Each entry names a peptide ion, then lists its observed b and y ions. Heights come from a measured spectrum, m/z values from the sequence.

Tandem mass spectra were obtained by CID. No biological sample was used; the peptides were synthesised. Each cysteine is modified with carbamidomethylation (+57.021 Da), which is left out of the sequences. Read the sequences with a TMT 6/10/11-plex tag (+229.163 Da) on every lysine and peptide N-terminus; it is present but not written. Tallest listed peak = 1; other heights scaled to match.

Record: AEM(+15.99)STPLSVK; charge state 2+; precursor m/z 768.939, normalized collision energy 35
[
301.207|0.24 b1
376.276|1.00 y1
430.250|0.58 b2
475.344|0.39 y2
562.376|0.60 y3
577.285|0.16 b3
618.839|0.03 y9(2+)
664.317|0.20 b4
675.460|0.10 y4
772.513|0.51 y5
873.561|0.28 y6
960.593|0.30 y7
975.502|0.25 b7
1062.534|0.17 b8
1107.628|0.27 y8
1161.602|0.30 b9
1236.671|0.12 y9
]

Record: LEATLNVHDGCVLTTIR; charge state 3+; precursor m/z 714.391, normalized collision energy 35
[
288.203|0.03 y2
343.254|0.05 b1
389.251|0.04 y3
431.744|0.01 y7(2+)
472.297|0.10 b2
490.298|0.23 y4
517.769|0.01 y9(2+)
543.334|0.09 b3
554.322|0.44 b8(2+)
586.298|0.86 y10(2+)
603.382|0.55 y5
611.835|1.00 b9(2+)
635.832|0.23 y11(2+)
640.346|0.24 b10(2+)
644.382|0.27 b4
692.854|0.52 y12(2+)
702.451|0.31 y6
720.361|0.10 b11(2+)
749.396|0.05 y13(2+)
757.466|0.23 b5
769.895|0.16 b12(2+)
799.920|0.02 y14(2+)
826.437|0.35 b13(2+)
835.438|0.06 y15(2+)
862.482|0.17 y7
871.509|0.74 b6
876.961|0.06 b14(2+)
899.959|0.15 y16(2+)
919.503|0.87 y8
927.485|0.06 b15(2+)
970.577|0.94 b7
984.027|0.11 b16(2+)
1034.530|0.98 y9
1107.636|0.02 b8
1171.589|0.42 y10
1222.663|0.01 b9
1270.657|0.06 y11
1384.700|0.02 y12
]

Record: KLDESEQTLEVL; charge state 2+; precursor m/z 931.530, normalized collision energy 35
[
580.832|0.01 b6(2+)
587.428|0.01 b1
644.861|0.05 b7(2+)
695.385|0.11 b8(2+)
751.927|0.15 b9(2+)
815.539|0.08 b3
816.448|1.00 b10(2+)
865.982|0.74 b11(2+)
944.582|0.01 b4
1160.656|0.02 b6
1288.715|0.02 b7
]

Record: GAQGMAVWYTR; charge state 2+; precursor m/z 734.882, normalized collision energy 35
[
276.167|0.02 y2
287.192|0.08 b1
358.229|0.16 b2
439.230|0.07 y3
486.287|0.21 b3
492.242|0.03 y8(2+)
543.309|0.17 b4
591.790|0.05 y10(2+)
625.309|0.20 y4
674.349|0.27 b5
724.378|0.07 y5
745.386|0.46 b6
795.415|0.15 y6
844.455|1.00 b7
926.455|0.07 y7
983.477|0.35 y8
1030.534|0.38 b8
1111.535|0.19 y9
1182.572|0.11 y10
1193.598|0.12 b9
1294.645|0.16 b10
]

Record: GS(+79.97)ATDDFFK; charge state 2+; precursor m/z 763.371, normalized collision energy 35
[
287.192|0.06 b1
376.276|0.20 y1
454.190|0.10 b2
501.261|0.01 y6(2+)
523.344|0.13 y2
525.227|0.02 b3
536.779|0.01 y7(2+)
626.275|0.05 b4
670.413|1.00 y3
741.302|0.40 b5
785.440|0.52 y4
856.329|0.41 b6
900.466|0.12 y5
1001.514|0.16 y6
1003.397|0.06 b7
1072.551|0.40 y7
1150.466|0.07 b8
1239.550|0.01 y8
]

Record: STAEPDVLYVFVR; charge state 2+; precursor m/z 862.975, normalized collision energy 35
[
317.202|0.07 b1
418.250|0.09 b2
421.256|0.03 y3
489.287|0.14 b3
520.324|0.02 y4
618.330|0.62 b4
618.835|0.04 y10(2+)
683.388|0.06 y5
715.382|0.01 b5
796.472|0.06 y6
830.409|0.62 b6
895.540|0.78 y7
929.478|0.17 b7
1010.567|0.02 y8
1042.562|0.22 b8
1107.620|1.00 y9
1205.625|0.14 b9
1236.662|0.16 y10
1304.694|0.09 b10
1307.699|0.16 y11
1408.747|0.14 y12
1451.762|0.05 b11
1550.830|0.05 b12
]

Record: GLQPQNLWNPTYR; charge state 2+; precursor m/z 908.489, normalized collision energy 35
[
287.192|0.09 b1
338.182|0.02 y2
400.276|0.22 b2
418.706|0.01 y6(2+)
528.334|0.61 b3
536.283|0.21 y4
625.387|0.01 b4
644.825|0.02 y10(2+)
650.326|0.14 y5
753.446|0.10 b5
836.405|0.18 y6
867.489|0.16 b6
949.489|0.08 y7
980.573|0.20 b7
1063.532|0.09 y8
1166.652|0.16 b8
1191.591|0.04 y9
1280.695|0.33 b9
1288.643|1.00 y10
1416.702|0.11 y11
1478.795|0.02 b11
1529.786|0.04 y12
1641.859|0.03 b12
]

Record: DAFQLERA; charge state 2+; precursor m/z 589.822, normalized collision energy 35
[
246.156|0.29 y2
345.197|0.59 b1
382.208|0.06 y6(2+)
416.234|0.24 b2
488.283|0.12 y4
545.298|0.65 b7(2+)
563.303|0.47 b3
616.341|0.06 y5
691.361|1.00 b4
763.410|0.29 y6
804.445|0.53 b5
834.447|0.82 y7
933.488|0.76 b6
]

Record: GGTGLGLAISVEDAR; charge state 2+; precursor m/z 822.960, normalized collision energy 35
[
246.156|0.30 y2
287.192|0.03 b1
344.213|0.05 b2
361.183|0.08 y3
445.261|0.06 b3
490.226|0.01 y4
502.282|0.15 b4
572.322|0.01 y11(2+)
589.294|0.04 y5
600.833|0.02 y12(2+)
615.366|0.20 b5
672.388|0.24 b6
676.326|0.18 y6
785.472|0.37 b7
789.410|0.13 y7
856.509|0.39 b8
860.447|0.16 y8
969.593|0.35 b9
973.531|0.07 y9
1030.553|0.28 y10
1056.625|0.13 b10
1143.637|0.06 y11
1155.693|0.05 b11
1200.658|0.12 y12
1284.736|0.16 b12
1301.706|0.05 y13
1358.727|0.05 y14
1399.763|1.00 b13
1470.800|0.07 b14
]

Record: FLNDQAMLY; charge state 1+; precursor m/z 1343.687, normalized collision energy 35
[
490.323|0.04 b2
604.366|0.06 b3
719.393|0.58 b4
847.451|0.24 b5
918.488|0.42 b6
1049.529|0.78 b7
1162.613|1.00 b8
]

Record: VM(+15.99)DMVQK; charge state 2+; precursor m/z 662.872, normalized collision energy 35
[
329.239|0.15 b1
376.276|0.18 y1
504.334|0.18 y2
591.301|0.52 b3
603.403|0.12 y3
722.341|0.06 b4
734.443|1.00 y4
821.410|0.09 b5
849.470|0.09 y5
949.468|0.09 b6
996.506|0.12 y6
]